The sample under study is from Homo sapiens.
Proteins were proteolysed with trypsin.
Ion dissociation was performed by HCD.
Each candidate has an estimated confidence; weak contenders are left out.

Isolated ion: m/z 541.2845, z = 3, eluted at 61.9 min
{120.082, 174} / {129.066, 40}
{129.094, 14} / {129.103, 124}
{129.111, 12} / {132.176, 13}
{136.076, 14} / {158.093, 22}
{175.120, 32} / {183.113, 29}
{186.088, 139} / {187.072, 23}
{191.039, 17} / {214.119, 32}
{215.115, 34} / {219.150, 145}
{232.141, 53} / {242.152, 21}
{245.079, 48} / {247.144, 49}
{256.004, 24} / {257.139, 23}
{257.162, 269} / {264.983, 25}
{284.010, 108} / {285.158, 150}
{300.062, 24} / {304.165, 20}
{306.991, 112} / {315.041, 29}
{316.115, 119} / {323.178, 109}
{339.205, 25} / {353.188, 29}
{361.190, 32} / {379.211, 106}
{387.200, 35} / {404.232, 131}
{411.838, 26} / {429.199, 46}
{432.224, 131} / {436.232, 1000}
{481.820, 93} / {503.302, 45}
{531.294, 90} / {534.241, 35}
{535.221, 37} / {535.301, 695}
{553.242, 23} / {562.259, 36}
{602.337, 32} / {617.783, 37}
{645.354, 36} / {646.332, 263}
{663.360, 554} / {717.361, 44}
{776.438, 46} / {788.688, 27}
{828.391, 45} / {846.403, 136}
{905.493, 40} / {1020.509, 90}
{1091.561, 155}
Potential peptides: {"AGGVFVADEIQVGFGR": "99%"}
Modifications: none | Chemical formula: C73H112N20O22 | Calculated monoisotopic mass: 1620.8260 Da | Matched intensity: 82% | Order not shown by the fragments: A1-G2
Peak annotations:
F immonium: 120.082
b(2): 129.066
a(3): 158.093
y(1): 175.120
b(3): 186.088
int AD: 187.072
int GGV: 214.119
y(2)-NH3: 215.115
int VF-CO: 219.150
y(2): 232.141
int IQ: 242.152
int DE: 245.079
int VF: 247.144
a(4): 257.162
b(4): 285.158
int GVF: 304.165
int ADE: 316.115
int GGVF: 361.190
y(3): 379.211
a(5): 404.232
int ADEI: 429.199
b(5): 432.224
y(4): 436.232
a(6): 503.302
b(6): 531.294
y(5): 535.301
b(7): 602.337
y(6)-NH3: 646.332
y(6): 663.360
b(8): 717.361
y(7): 776.438
b(9)-H2O: 828.391
b(9): 846.403
y(8): 905.493
y(9): 1020.509
y(10): 1091.561